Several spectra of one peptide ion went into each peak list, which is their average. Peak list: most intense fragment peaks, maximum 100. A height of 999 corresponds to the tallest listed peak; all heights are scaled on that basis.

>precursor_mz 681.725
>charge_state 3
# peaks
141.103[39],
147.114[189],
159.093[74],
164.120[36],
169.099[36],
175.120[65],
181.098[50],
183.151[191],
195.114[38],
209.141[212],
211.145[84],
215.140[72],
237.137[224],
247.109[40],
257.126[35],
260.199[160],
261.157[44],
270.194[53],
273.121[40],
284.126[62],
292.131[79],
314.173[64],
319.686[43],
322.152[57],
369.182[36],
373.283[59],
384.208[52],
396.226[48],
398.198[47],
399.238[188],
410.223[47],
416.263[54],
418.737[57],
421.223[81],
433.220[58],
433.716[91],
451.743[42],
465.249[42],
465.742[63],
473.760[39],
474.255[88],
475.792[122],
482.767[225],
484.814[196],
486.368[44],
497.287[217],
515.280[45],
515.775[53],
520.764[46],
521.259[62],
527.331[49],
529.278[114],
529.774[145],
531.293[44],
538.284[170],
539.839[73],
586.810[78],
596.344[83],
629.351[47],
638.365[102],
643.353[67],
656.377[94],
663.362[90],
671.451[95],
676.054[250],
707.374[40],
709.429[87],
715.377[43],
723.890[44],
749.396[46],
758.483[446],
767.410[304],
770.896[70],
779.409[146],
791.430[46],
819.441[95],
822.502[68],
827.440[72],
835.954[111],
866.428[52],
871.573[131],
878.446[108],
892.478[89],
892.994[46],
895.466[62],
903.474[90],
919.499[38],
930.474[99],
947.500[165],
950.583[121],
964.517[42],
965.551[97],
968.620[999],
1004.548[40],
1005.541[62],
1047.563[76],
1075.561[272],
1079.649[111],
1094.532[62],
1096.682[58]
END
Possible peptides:
1. RLEKEYQQPISGQLLLK | 99%
Modifications: none; Protein match: D-serine dehydratase (dsdA, P00926); Order not shown by the fragments: R1-L2
Annotation:
147.114: y1
183.151: PI-CO internal
211.145: PI internal
257.126: QQ internal
260.199: y2
270.194: b2
273.121: SGQ internal
292.131: YQ internal
319.686: b5-H2O^2
373.283: y3
399.238: b3
410.223: b6^2
465.249: b7-H2O^2
465.742: b7-NH3^2
474.255: b7^2
484.814: y9^2
486.368: y4
527.331: b4
529.278: b8-H2O^2
529.774: b8-NH3^2
538.284: b8^2
539.839: y10-H2O^2
586.810: b9^2
596.344: PISGQL internal
638.365: b5-H2O
643.353: b10^2
656.377: b5
671.451: y6
676.054: prec-NH3^3
715.377: b12^2
758.483: y7
770.896: b13-NH3^2
779.409: b13^2
819.441: b6
827.440: b14-NH3^2
835.954: b14^2
871.573: y8
919.499: a7
930.474: b7-NH3
947.500: b7
968.620: y9
1047.563: a8
1075.561: b8
1079.649: y10-NH3
1096.682: y10

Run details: The analysed material came from Escherichia coli. Fragmentation used: HCD.